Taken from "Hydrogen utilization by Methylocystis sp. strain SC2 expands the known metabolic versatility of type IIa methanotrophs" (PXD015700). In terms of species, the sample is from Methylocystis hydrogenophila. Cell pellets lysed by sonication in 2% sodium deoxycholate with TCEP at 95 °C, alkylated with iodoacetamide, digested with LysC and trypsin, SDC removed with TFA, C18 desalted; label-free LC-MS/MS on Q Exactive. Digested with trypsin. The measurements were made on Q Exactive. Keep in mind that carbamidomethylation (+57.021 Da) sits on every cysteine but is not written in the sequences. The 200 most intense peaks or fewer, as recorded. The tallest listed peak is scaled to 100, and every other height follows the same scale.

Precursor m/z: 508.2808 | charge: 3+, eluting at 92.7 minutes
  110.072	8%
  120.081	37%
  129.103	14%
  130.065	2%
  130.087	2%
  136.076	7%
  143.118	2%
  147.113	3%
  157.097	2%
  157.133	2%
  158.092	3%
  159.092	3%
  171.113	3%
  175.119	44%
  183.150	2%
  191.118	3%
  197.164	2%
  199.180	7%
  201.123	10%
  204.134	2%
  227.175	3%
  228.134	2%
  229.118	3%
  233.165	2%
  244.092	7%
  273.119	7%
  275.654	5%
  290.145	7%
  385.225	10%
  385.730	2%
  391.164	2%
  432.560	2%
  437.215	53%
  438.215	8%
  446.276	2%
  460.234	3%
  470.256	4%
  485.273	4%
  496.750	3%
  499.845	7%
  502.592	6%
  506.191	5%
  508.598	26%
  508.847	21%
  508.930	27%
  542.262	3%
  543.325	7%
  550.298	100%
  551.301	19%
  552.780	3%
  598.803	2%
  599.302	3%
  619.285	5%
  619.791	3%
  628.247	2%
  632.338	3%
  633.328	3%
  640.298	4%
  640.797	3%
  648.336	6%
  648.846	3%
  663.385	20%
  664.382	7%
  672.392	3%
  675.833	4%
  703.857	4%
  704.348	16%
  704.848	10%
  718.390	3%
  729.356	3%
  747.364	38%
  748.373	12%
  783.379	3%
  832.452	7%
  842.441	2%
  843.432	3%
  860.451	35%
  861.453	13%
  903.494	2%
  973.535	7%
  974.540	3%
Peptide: KINEFDLIIFDR (99%)
Modifications: none
Elemental formula: C71H111N17O20
Calculated monoisotopic mass: 1521.8191 Da
Matched intensity: 64%
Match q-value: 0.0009
Peak identities: 120.08: Imm-F, 158.09: y1-NH3, 175.12: y1, 199.18: int(LI-CO), 201.12: int(DL-CO), 227.18: int(LI), 228.13: int(IN), 229.12: int(DL), 244.09: int(NE), 273.12: y2-NH3, 275.65: y4^2, 290.15: y2, 391.16: int(NEF), 437.22: y3, 438.22: y3 M+1, 485.27: b4, 506.19: int(NEFD), 550.30: y4, 551.30: y4 M+1, 632.34: b5, 663.39: y5, 729.36: b6-H2O, 747.36: b6, 748.37: b6 M+1, 832.45: a7, 842.44: b7-H2O, 843.43: b7-NH3, 860.45: b7, 861.45: b7 M+1, 973.54: b8, 974.54: b8 M+1